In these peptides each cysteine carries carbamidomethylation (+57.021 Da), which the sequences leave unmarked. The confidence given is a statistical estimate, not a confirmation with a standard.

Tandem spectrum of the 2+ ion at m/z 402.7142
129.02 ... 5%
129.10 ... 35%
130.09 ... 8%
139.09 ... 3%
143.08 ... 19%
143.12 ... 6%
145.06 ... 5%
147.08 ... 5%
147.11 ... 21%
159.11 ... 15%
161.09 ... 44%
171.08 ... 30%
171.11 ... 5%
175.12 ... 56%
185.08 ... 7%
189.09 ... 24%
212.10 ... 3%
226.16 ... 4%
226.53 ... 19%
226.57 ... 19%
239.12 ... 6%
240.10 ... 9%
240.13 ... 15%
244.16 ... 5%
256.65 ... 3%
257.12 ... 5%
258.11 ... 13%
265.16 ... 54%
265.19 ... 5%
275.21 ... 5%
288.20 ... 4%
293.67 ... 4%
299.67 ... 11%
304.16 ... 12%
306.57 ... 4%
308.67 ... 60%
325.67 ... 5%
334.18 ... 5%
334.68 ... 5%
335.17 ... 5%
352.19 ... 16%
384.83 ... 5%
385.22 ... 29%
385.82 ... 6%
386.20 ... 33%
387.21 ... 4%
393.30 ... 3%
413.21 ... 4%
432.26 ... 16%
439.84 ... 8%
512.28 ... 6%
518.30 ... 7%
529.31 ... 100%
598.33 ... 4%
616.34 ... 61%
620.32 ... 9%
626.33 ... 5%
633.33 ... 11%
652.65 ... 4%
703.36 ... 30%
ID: TSSPKER
Confidence: 0.99
Also possible: nothing close
Mods: none
Chemical formula: C32H57N11O13
Calculated mass: 803.4137 Da
Precursor mass error: +0.1 ppm
Backbone bonds with an ion: 6 of 6
Matched peaks: 175.12 y1 | 304.16 y2 | 432.26 y3 | 529.31 y4 | 265.16 y4^2 | 616.34 y5 | 308.67 y5^2 | 352.19 y6^2 | 189.09 b2 | 512.28 y4-NH3 | 256.65 y4-NH3^2 | 598.33 y5-H2O | 299.67 y5-H2O^2 | 171.08 b2-H2O | 258.11 b3-H2O | 161.09 a2 | 226.16 internal-PK

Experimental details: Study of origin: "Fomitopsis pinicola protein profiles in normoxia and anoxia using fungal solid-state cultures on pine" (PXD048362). The analysed material came from Fomitopsis pinicola. Protease: trypsin. The mass spectrometer was Orbitrap Exploris 480.